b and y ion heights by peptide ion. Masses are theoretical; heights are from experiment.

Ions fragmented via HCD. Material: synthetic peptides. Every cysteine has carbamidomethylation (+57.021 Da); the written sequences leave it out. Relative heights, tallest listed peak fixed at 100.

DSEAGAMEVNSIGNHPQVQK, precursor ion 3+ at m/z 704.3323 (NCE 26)
peak 147.113 3 y1
peak 203.066 13 b2
peak 275.171 3 y2
peak 332.109 19 b3
peak 403.146 13 b4
peak 454.241 3 y8++
peak 460.167 4 b5
peak 510.783 1 y9++
peak 531.205 8 b6
peak 599.351 12 y5
peak 611.320 8 y11++
peak 660.855 18 y12++
peak 725.376 23 y13++
peak 736.410 4 y6
peak 790.896 51 y14++
peak 826.415 21 y15++
peak 850.453 1 y7
peak 854.925 100 y16++
peak 890.444 66 y17++
peak 907.474 12 y8
peak 954.965 13 y18++
peak 1020.559 2 y9
peak 1107.591 4 y10
peak 1221.633 4 y11

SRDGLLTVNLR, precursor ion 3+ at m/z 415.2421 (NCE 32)
peak 175.119 20 y1
peak 244.140 3 b2
peak 288.203 11 y2
peak 359.167 5 b3
peak 372.206 3 b7++
peak 402.246 72 y3
peak 416.189 29 b4
peak 529.273 100 b5
peak 602.362 83 y5
peak 642.357 29 b6
peak 715.446 10 y6
peak 743.405 8 b7

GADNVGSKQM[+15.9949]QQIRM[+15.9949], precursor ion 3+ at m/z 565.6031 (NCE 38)
peak 129.066 47 b2
peak 166.053 26 y1
peak 244.093 25 b3
peak 322.154 39 y2
peak 358.136 18 b4
peak 429.209 10 b9++
peak 435.238 24 y3
peak 457.204 16 b5
peak 547.776 26 y8++
peak 563.297 22 y4
peak 591.292 17 y9++
peak 619.803 100 y10++
peak 669.337 18 y11++
peak 687.328 3 b13++
peak 691.356 30 y5
peak 726.358 4 y12++
peak 729.353 3 b8
peak 783.872 6 y13++
peak 966.450 24 y7

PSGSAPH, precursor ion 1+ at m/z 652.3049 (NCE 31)
peak 156.077 13 y1
peak 253.130 100 y2
peak 324.167 8 y3
peak 329.146 2 b4
peak 400.183 15 b5
peak 411.199 4 y4
peak 468.220 8 y5
peak 497.235 9 b6
peak 555.252 5 y6

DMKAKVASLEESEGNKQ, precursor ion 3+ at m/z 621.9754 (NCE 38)
peak 147.076 100 y1
peak 195.111 14 y3++
peak 247.075 22 b2
peak 275.171 91 y2
peak 375.170 18 b3
peak 389.214 20 y3
peak 537.287 9 b10++
peak 574.302 18 b5
peak 575.278 29 y5
peak 662.310 65 y6
peak 673.370 22 b6
peak 744.407 18 b7
peak 791.353 29 y7
peak 831.439 17 b8
peak 920.396 28 y8
peak 944.523 11 b9
peak 1073.566 9 b10
peak 1120.512 6 y10
peak 1202.609 5 b11

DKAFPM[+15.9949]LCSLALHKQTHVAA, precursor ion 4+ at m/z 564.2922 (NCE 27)
peak 161.092 10 y2
peak 244.129 13 b2
peak 280.147 28 b5++
peak 315.166 10 b3
peak 353.665 56 b6++
peak 397.219 3 y4
peak 410.207 10 b7++
peak 425.910 3 y12+++
peak 446.243 5 y8++
peak 462.235 69 b4
peak 479.254 18 y13+++
peak 490.222 8 b8++
peak 502.785 3 y9++
peak 516.949 8 y14+++
peak 538.304 15 y10++
peak 543.614 5 b14+++
peak 559.287 26 b5
peak 594.846 18 y11++
peak 598.311 62 y16+++
peak 626.326 3 y6
peak 638.362 97 y12++
peak 647.334 5 y17+++
peak 665.669 5 b17+++
peak 706.323 49 b6
peak 718.377 100 y13++
peak 754.421 8 y7
peak 774.919 59 y14++
peak 819.407 18 b7
peak 848.437 5 y15++
peak 891.480 5 y8
peak 896.964 5 y16++

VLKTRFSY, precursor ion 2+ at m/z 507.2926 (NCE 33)
peak 182.081 8 y1
peak 213.160 9 b2
peak 269.113 3 y2
peak 401.216 24 y6++
peak 416.756 2 b7++
peak 457.758 24 y7++
peak 572.283 5 y4
peak 673.330 55 y5
peak 801.425 100 y6
peak 914.509 23 y7

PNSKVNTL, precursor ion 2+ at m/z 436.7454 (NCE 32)
peak 132.102 58 y1
peak 212.103 85 b2
peak 214.119 16 b4++
peak 233.150 66 y2
peak 299.135 27 b3
peak 371.198 15 b7++
peak 427.230 32 b4
peak 526.298 22 b5
peak 574.356 23 y5
peak 640.341 20 b6
peak 661.388 68 y6
peak 741.389 30 b7
peak 775.431 100 y7